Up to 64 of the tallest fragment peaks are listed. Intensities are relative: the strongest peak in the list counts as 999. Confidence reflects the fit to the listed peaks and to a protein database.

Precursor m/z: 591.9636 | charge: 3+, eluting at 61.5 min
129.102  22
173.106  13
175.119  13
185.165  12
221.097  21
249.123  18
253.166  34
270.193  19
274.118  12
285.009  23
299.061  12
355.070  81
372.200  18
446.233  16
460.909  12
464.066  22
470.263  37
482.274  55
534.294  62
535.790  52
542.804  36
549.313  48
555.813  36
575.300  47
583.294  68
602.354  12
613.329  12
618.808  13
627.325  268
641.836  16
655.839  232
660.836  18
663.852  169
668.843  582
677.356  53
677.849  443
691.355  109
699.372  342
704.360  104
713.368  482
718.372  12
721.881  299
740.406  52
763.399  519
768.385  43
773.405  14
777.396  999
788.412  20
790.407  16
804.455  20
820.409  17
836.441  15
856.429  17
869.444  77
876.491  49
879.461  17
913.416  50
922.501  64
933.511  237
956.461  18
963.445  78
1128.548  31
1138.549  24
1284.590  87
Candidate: LRPDRVAMQDATAQMA 99%
Mods: none; Molecular formula: C72H124N24O24S2; Explained intensity: 52%; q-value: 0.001; Protein: Aconitate hydratase, mitochondrial (Aco2, Q99KI0); Residues: 91-106; Precursor neutral mass: 1772.869 Da; Peptide ends: one end was not made by the enzyme; Order not fixed by the main ion series: L1-R2, P3-D4, R5-M8, D10-A11, M15-A16
Fragment matches: 221.097 [y2], 270.193 [b2], 482.274 [b4], 470.263 [b8++], 534.294 [b9++], 627.325 [b11++], 677.849 [b12++], 713.368 [b13++], 777.396 [b14++], 253.166 [b2-NH3], 175.119 [b3-H2O++], 922.501 [b8-NH3], 583.294 [b10-NH3++], 618.808 [b11-NH3++], 668.843 [b12-H2O++], 704.360 [b13-H2O++], 768.385 [b14-H2O++]

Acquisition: Sampled organism(s): Mus musculus. Dentaries cleaned, crushed, HCl-demineralised; pellet resuspended in ammonium bicarbonate/DTT/urea, trypsin digested; nano-LC C18 120 min gradient on Q Exactive, DDA top-10, label-free spectral counting. Enzyme used for proteolysis: trypsin. What were the spectra measured on? Q Exactive.